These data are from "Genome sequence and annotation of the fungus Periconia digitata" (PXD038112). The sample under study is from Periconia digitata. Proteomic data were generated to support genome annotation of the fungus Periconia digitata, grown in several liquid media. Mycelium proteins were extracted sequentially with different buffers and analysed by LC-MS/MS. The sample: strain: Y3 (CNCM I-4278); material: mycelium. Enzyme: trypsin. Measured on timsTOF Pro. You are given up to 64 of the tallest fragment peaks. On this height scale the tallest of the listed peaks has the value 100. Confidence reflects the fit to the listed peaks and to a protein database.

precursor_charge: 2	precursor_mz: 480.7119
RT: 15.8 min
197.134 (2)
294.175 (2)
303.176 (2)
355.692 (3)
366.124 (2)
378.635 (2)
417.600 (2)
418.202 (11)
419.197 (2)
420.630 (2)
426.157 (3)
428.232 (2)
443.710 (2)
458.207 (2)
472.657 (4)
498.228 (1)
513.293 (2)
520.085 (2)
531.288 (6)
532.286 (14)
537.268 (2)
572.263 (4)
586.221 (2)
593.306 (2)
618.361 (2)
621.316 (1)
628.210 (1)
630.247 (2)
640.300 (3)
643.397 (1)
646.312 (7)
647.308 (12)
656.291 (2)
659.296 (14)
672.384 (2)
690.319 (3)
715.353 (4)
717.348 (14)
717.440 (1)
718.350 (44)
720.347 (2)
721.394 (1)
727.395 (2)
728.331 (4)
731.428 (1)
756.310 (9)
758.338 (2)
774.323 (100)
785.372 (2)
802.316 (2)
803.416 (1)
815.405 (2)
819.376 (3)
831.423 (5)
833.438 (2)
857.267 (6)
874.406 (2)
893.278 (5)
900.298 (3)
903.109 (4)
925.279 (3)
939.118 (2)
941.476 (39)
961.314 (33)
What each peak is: 572.263 = y4, 659.296 = y5 +S, 774.323 = y6 +D, 756.310 = y6-H2O
Proposed sequence: SVDSYDFK, probability 0.90
Mods: none
Formula: C43H61N9O16
Calculated mass: 959.4236 Da
Precursor error: -15.0 ppm
Intensity explained: 30%
Bond coverage: 3 of 7
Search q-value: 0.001
Protein match: Leukotriene A(4) hydrolase (PDIGIT_LOCUS10203, A0A9W4UJG7)
Protein's organism: Periconia digitata
Observed mass: 959.409 Da
Order taken from the database: S1-V2, Y5-K8
Probable second peptide in the scan: QLADLDAGR (2+), giving 303.176 = y3, 418.202 = y4, 531.288 = y5, 646.312 = y6, 717.348 = y7